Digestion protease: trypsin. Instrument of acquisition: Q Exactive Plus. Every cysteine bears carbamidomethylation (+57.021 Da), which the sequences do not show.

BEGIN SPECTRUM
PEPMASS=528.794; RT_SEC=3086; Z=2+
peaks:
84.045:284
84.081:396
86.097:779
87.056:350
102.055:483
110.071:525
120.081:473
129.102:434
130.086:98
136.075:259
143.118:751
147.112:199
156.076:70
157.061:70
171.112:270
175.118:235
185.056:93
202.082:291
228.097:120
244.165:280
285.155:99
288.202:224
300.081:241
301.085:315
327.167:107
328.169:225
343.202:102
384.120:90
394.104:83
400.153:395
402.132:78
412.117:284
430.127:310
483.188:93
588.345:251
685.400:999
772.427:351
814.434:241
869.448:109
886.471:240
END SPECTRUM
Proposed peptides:
1. GLNSPSVQVR (confidence 99%)
PTMs: none
Chemical formula: C44H77N15O15
Cleavages seen: 5 of 9
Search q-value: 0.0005
Protein match: Karyopherin beta, putative (PBANKA_1238800, A0A509ANR0)
Position in protein: 196-205
Stretches of unproven order: G1-L2, S6-V9
Peak assignments: 84.045 imm Q-NH3; 86.097 imm L/I; 87.056 imm N; 143.118 a2+; 171.112 b2+; 175.118 y1+; 285.155 b3+; 343.202 y6++; 588.345 y5+; 685.400 y6+; 772.427 y7+; 869.448 y8-NH3+; 886.471 y8+